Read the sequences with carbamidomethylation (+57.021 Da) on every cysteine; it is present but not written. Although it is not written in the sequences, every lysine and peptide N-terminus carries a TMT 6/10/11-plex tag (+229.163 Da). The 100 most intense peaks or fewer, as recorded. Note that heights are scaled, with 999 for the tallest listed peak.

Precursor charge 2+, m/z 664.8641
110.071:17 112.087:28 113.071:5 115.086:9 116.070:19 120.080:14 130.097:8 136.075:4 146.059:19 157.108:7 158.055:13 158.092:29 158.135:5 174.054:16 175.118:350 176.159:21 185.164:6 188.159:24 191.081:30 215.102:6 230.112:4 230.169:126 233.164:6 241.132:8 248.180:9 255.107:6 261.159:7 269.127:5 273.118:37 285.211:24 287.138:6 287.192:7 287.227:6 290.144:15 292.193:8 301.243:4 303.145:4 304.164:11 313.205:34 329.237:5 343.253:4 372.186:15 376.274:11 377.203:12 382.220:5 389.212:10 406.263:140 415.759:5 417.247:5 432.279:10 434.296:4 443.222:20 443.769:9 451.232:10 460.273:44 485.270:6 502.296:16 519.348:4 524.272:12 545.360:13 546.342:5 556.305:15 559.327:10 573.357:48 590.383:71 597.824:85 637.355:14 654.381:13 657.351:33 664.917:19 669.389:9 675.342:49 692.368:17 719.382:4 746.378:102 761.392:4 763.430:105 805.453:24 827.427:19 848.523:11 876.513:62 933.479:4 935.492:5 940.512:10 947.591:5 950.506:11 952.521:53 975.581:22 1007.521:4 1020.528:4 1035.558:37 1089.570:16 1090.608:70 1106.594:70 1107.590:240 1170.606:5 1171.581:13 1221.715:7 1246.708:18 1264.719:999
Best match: M[+15.9949]FLW[+3.9949]LVDR
Match confidence: 90%
Monoisotopic mass: 1327.7161 Da
Intensity explained: 34%
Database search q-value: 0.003
Neutral mass: 1327.714 Da
Residues the ladder does not order: none
Assignments:
175.118,y1
230.169,intact tag
763.430,b4-64
1090.608,b7-64
876.513,b5-64
952.521,y7
675.342,y5-17
573.357,b3-64
460.273,b2-64
273.118,y2-17
158.092,y1-17
112.087,imm. R-17
805.453,y6
975.581,b6-64
827.427,b4
692.368,y5
502.296,y4
372.186,y3-17
290.144,y2
637.355,b3
120.080,imm. F
377.203,b1
524.272,b2
940.512,b5
451.232,internal FLW[+3.9949]
389.212,y3
157.108,y1-18
485.270,y4-17
935.492,y7-17
417.247,internal LW[+3.9949]L

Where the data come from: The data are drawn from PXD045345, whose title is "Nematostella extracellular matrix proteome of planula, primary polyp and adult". Sample source (organism): Nematostella vectensis. The sample: material: decellularized mesoglea (extracellular matrix). Digestion protease: trypsin. Mass spectrometer used: Q Exactive.